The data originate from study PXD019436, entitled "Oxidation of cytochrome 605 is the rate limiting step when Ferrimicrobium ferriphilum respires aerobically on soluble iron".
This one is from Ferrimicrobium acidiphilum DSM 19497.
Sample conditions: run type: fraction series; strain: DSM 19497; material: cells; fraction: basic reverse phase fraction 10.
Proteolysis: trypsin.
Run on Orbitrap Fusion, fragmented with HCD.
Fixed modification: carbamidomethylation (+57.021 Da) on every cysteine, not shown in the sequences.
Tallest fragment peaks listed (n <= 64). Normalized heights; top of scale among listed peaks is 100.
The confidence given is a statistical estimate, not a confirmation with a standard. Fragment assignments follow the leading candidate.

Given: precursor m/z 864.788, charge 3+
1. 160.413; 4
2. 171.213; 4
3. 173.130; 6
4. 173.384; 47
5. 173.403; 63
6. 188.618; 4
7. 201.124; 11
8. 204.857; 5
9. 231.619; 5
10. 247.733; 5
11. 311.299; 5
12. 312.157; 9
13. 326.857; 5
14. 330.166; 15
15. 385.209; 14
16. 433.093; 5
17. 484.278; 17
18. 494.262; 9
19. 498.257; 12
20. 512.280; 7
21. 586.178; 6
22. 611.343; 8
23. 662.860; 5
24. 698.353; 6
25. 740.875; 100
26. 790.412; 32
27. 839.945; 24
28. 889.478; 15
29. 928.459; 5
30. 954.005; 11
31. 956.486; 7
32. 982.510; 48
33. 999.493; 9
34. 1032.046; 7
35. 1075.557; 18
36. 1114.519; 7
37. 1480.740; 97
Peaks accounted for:
- 173.13: a2
- 201.12: b2
- 312.16: b3-H2O
- 330.17: b3
- 385.21: internal-VGEV
- 512.28: b5-H2O
- 611.34: b6-H2O
- 740.88: y14 2+
- 790.41: y15 2+
- 839.95: y16 2+
- 889.48: y17 2+
- 928.46: y8
- 954.01: y18 2+
- 982.51: y19 2+
- 999.49: y9
- 1032.05: y20 2+
- 1075.56: y21 2+
- 1114.52: y10
- 1480.74: y14
Sequence: SLELSVGEVVVPGIVDASHAEQ(deam)LSR
P(correct): 85%
Other possibilities: another sequence or form (confidence 15%)
PTMs: deamidation on Q22
Elemental formula: C112H186N30O40
Theoretical neutral mass: 2591.3443 Da
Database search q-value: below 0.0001
From protein: DUF3501 family protein (FEAC_15370, A0A0D8FU05)
Species: Ferrimicrobium acidiphilum
Stretches of unproven order: S1-L2, P12-V15, S18-R25